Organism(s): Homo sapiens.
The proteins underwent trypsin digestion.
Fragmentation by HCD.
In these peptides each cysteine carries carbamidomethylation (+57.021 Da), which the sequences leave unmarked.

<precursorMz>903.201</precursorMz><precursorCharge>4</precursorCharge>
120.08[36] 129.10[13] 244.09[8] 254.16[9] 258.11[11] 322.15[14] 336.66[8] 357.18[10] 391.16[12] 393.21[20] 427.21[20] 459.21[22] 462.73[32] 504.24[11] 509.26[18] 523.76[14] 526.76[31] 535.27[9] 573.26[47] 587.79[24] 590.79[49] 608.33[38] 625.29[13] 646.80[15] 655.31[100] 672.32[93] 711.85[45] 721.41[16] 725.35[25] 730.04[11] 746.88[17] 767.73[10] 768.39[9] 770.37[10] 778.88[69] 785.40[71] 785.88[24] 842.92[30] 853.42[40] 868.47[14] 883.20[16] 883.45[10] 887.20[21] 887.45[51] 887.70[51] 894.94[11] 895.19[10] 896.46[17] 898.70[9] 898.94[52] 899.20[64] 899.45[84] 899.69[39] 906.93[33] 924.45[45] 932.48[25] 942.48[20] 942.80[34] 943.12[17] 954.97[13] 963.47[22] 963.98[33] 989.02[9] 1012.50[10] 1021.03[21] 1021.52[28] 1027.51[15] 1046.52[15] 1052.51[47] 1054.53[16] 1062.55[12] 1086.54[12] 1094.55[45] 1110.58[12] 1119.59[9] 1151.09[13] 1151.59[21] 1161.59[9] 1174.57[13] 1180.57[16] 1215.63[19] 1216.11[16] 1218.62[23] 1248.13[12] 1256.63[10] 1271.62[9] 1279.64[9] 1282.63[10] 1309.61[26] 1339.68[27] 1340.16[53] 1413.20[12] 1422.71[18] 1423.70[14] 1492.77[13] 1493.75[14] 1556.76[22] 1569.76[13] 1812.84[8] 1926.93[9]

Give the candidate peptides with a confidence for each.
1. RPPASSEQAQQELFNELKPAVDGANFIVNHM(+15.99)R - highly likely

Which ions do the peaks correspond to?
120.08 [immonium F], 244.09 [internal NE], 254.16 [b2], 258.11 [internal EQ], 322.15 [y2], 336.66 [y5 2+], 357.18 [internal NEL], 391.16 [internal FNE], 393.21 [y6 2+], 427.21 [b8 2+], 459.21 [y3], 462.73 [b9 2+], 504.24 [internal ELFN], 509.26 [y4-CH4SO], 523.76 [y8 2+], 526.76 [b10 2+], 573.26 [y4], 587.79 [y10 2+], 590.79 [b11 2+], 608.33 [y5-CH4SO], 646.80 [b12-NH3 2+], 655.31 [b12 2+], 672.32 [y5], 711.85 [b13 2+], 721.41 [y6-CH4SO], 725.35 [b7], 730.04 [y19 3+], 746.88 [y14-CH4SO 2+], 767.73 [y20 3+], 768.39 [y6-NH3], 770.37 [y14-NH3 2+], 778.88 [y14 2+], 785.40 [y6], 842.92 [y15 2+], 853.42 [b8], 887.20 [p-CH4SO 4+], 887.45 [p-CH4SO 4+ isotope], 887.70 [p-CH4SO 4+ 2nd isotope], 898.70 [p-H2O 4+], 898.94 [p-NH3 4+], 906.93 [b16 2+], 924.45 [b9], 932.48 [y7], 954.97 [b17-NH3 2+], 963.47 [b17 2+], 963.98 [y17 2+], 989.02 [y18-CH4SO 2+], 1012.50 [y18-NH3 2+], 1021.03 [y18 2+], 1027.51 [b18 2+], 1046.52 [y8], 1052.51 [b10], 1062.55 [y19-CH4SO 2+], 1094.55 [y19 2+], 1110.58 [y10-CH4SO], 1151.09 [y20 2+], 1151.59 [y20 2+ isotope], 1174.57 [y10], 1180.57 [b11], 1215.63 [y21 2+], 1218.62 [b22 2+], 1279.64 [y22 2+], 1282.63 [b24 2+], 1309.61 [b12], 1413.20 [b26 2+], 1422.71 [b13], 1492.77 [y14-CH4SO], 1556.76 [y14], 1569.76 [b14], 1812.84 [b16]

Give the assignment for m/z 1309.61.
m/z 1309.61 is b12: the first 12 residues (RPPASSEQAQQE), charge 1+.